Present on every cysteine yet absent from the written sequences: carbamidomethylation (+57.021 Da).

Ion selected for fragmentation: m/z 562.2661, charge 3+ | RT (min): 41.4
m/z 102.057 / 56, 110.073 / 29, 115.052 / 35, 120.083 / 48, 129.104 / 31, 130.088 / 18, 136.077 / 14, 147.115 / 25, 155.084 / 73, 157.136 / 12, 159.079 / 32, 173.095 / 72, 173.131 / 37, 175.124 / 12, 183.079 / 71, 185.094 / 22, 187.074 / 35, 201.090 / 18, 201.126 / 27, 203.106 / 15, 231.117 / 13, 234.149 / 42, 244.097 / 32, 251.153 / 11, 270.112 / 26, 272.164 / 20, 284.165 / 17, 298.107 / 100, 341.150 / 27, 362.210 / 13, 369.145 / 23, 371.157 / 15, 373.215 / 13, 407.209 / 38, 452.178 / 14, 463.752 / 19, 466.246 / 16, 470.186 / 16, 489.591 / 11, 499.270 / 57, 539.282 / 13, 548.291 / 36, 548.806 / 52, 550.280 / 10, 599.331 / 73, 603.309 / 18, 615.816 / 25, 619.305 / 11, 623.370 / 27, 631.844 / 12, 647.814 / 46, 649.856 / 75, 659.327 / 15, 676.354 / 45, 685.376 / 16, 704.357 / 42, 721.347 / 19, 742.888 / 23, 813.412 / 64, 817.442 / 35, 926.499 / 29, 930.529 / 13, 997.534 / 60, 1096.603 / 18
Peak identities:
175.124  y(1)
466.246  y(3)
603.309  y(4)
704.357  y(5)
817.442  y(6)
930.529  y(7)
539.282  y(8)^2+
619.305  y(9)^2+
647.814  y(10)^2+
721.347  y(11)^2+
115.052  b(2)
244.097  b(3)
615.816  y(10)-CH4SO^2+
102.057  imm(E)
110.073  imm(H)
120.083  imm(F)
136.077  imm(Y)
Match: GGEFGCM[Oxidation]IITHYQR
Estimated confidence: 99%
Calculated mass: 1683.7497 Da
Precursor mass error: +15.8 ppm
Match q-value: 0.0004
Protein: Fe-S cluster assembly ATPase SufC (sufC, A0A291KH10)
Protein positions: 195-208
Organism: Brochothrix thermosphacta
Precursor neutral mass: 1683.776 Da
Residues the ladder does not order: Y12-Q13

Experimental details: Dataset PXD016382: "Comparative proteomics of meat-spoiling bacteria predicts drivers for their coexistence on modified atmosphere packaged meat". Experimental condition: material: bacterial cells; medium: meat simulation medium; time: exponential growth phase. The proteins were cleaved with trypsin. Setup: Q Exactive HF-X, HCD.